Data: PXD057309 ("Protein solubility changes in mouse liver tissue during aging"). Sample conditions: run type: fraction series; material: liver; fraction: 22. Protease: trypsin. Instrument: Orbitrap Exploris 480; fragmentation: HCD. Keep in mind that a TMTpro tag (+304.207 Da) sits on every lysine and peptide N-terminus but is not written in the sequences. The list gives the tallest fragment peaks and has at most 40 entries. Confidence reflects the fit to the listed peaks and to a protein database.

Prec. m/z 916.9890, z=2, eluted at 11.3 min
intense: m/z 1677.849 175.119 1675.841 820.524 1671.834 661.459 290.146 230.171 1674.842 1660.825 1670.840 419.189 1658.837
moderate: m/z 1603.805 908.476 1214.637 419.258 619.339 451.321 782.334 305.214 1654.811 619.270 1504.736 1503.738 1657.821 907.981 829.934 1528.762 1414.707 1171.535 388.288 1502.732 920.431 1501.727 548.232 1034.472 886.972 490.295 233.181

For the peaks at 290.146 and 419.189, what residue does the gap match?
The separation is 129.043, consistent with glutamate (E) at residue mass 129.043.

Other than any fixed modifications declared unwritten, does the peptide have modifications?
None.

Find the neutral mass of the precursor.
M = (m/z − 1.00728) × 2 = 1831.963 Da.

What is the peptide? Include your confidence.
* NAEKYAEEDR (prob. 0.99)

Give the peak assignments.
175.119 y1; 290.146 y2; 419.189 y3; 908.476 prec-NH3 2+; 1214.637 y7; 419.258 b1; 619.339 b3; 782.334 y6; 305.214 whole tag; 619.270 y5; 907.981 prec-H2O 2+; 829.934 b9 2+; 1414.707 y9; 548.232 y4; 490.295 b2

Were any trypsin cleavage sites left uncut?
The number of missed sites is 1: after K4.

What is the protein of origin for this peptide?
Stress-70 protein, mitochondrial (Hspa9, P38647), residues 564 to 573.